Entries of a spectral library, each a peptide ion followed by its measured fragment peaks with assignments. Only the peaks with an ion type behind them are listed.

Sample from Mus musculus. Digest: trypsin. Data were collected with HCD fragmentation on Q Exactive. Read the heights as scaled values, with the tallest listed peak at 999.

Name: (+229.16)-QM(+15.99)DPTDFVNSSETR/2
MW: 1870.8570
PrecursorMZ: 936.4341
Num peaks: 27
102.06 15 Imm-E
112.09 26 Imm-R-NH3
120.08 70 Imm-F
158.09 80 y1-NH3
175.12 223 y1
230.17 432 intact tag
259.14 76 y2-NH3
276.17 308 y2
314.14 22 DPT internal
330.23 246 a1
358.23 373 b1
441.26 101 b2-CH4SO
461.20 17 PTDF internal
492.24 24 y4
556.29 999 b3-CH4SO
579.27 25 y5
620.29 132 b3
693.31 55 y6
869.42 230 b6-CH4SO
904.43 331 precursor-CH4SO++
922.43 25 y8-NH3
933.42 32 b6
939.45 323 y8
1016.49 24 b7-CH4SO
1054.48 33 y9
1234.57 25 y11-H2O
1252.58 519 y11
ID confidence: 99%

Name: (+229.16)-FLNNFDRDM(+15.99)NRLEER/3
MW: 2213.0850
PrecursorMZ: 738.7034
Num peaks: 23
102.06 61 Imm-E
112.09 184 Imm-R-NH3
120.08 263 Imm-F
157.11 105 y1-H2O
158.09 165 y1-NH3
175.12 999 y1
230.17 983 intact tag
286.15 117 y2-H2O
287.14 69 y2-NH3
304.16 628 y2
349.24 142 a1
377.24 336 b1
433.20 80 y3
462.33 44 a2
490.32 186 b2
546.29 114 y4
604.37 216 b3
626.32 142 b8++
690.42 72 a4
718.41 162 b4
882.44 38 b12-H2O++
963.48 78 y7
980.51 300 b6
ID confidence: 99%

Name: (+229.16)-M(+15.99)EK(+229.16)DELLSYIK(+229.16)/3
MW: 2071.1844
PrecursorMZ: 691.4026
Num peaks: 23
136.08 74 Imm-Y
230.17 738 intact tag
376.28 560 y1
442.25 80 b2-CH4SO
489.36 306 y2
489.77 68 b4++
554.29 73 b5++
610.83 66 b6++
652.42 177 y3
670.07 687 precursor-CH4SO+++
670.40 999 precursor-CH4SO+++ iso1
701.89 27 b8-H2O++
702.39 27 b8-H2O++ iso1
739.45 334 y4
783.41 27 b9-H2O++
783.98 40 y9++
848.50 40 y10++
852.54 143 y5
914.53 49 b4-CH4SO
965.62 80 y6
1094.67 105 y7
1156.66 16 b6-CH4SO
1269.74 31 b7-CH4SO
ID confidence: 99%

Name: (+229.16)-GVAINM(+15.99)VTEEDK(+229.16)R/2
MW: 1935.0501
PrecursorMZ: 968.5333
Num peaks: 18
175.12 201 y1
230.17 466 intact tag
287.19 243 b1
358.27 257 a2
386.26 287 b2
429.30 50 a3
457.30 469 b3
515.35 136 y2-NH3
532.38 999 y2
542.39 106 a4
570.38 166 b4
656.43 39 a5
684.43 176 b5
767.46 54 b6-CH4SO
776.45 46 y4
936.53 491 precursor-CH4SO++
937.04 626 precursor-CH4SO++ iso1
1302.69 52 y9-CH4SO
ID confidence: 99%